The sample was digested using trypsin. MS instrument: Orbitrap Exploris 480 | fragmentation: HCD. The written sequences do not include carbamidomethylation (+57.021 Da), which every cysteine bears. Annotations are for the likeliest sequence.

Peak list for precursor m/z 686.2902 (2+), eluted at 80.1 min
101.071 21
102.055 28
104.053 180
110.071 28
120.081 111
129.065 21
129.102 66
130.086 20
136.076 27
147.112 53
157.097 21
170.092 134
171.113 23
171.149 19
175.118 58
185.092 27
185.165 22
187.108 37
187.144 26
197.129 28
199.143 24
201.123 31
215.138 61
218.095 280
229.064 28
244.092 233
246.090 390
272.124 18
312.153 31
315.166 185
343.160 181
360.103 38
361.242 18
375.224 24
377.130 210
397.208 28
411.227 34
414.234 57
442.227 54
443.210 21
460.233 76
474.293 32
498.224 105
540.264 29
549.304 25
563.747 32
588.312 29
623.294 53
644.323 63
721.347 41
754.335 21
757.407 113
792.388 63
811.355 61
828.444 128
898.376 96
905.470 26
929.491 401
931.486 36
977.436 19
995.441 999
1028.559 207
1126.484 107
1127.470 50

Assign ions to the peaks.
y1 175.118, y4 460.233, y5 623.294, y6 754.335, y7 811.355, y9 995.441, y9^2+ 498.224, y10 1126.484, y10^2+ 563.747, b2 246.090, b3 377.130, y4-17 443.210, y9-18 977.436, b2-17 229.064, b3-17 360.103, a2 218.095, internal PS-28 157.097, internal PS 185.092, Imm-M 104.053, Imm-Y 136.076

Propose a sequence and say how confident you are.
NMMPSGMYPGMR
ID confidence: 99%